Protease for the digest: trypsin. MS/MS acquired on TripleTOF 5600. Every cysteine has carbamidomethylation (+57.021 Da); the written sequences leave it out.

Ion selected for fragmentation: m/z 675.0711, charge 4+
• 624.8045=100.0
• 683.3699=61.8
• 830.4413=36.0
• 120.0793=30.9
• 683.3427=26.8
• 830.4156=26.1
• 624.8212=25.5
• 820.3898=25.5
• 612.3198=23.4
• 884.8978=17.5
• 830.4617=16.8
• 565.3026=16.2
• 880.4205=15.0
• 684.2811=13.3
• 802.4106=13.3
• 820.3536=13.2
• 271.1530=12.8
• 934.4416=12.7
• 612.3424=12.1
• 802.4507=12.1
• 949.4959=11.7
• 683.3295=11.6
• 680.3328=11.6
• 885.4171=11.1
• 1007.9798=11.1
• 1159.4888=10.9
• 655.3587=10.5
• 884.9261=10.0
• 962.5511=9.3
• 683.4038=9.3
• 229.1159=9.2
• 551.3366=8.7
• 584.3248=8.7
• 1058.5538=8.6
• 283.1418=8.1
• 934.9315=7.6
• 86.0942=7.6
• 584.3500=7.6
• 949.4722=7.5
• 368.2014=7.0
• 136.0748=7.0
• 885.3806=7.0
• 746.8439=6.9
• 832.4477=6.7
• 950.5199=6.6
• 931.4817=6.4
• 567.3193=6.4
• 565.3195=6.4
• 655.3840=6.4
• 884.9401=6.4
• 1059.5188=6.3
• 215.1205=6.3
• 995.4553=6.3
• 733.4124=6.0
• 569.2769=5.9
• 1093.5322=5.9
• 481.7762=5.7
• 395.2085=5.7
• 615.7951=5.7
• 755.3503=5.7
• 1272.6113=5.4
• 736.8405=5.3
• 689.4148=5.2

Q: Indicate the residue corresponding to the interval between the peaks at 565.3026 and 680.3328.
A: Gap of 115.0302 observed, consistent with residue mass 115.0269 for aspartate (D).

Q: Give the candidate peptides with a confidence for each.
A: {"RGGPPFAFVEFEDPRDAEDAVYGR": "99%"}

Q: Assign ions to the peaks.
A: immonium F = 120.0793 | immonium Y = 136.0748 | b3 = 271.1530 | b4 = 368.2014 | y3 = 395.2085 | y5 = 565.3026 | b6 = 612.3198 | y11-18^2 = 615.7951 | y11^2 = 624.8045 | y6 = 680.3328 | b7 = 683.3699 | y13^2 = 746.8439 | y14^2 = 820.3898 | b8 = 830.4413 | y8 = 880.4205 | y15^2 = 884.8978 | y16^2 = 934.4416 | y9 = 995.4553 | y17^2 = 1007.9798 | b10 = 1058.5538

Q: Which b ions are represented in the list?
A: b3, b4, b6, b7, b8 and b10.

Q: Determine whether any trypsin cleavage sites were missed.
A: The number of missed sites is 2: after R1 and R15.

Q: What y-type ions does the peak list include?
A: y3, y5, y6, y8, y9, y11, y13, y14, y15, y16 and y17.

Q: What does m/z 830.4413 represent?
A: What appears at m/z 830.4413 is b8, namely the first 8 residues (RGGPPFAF), charge 1+.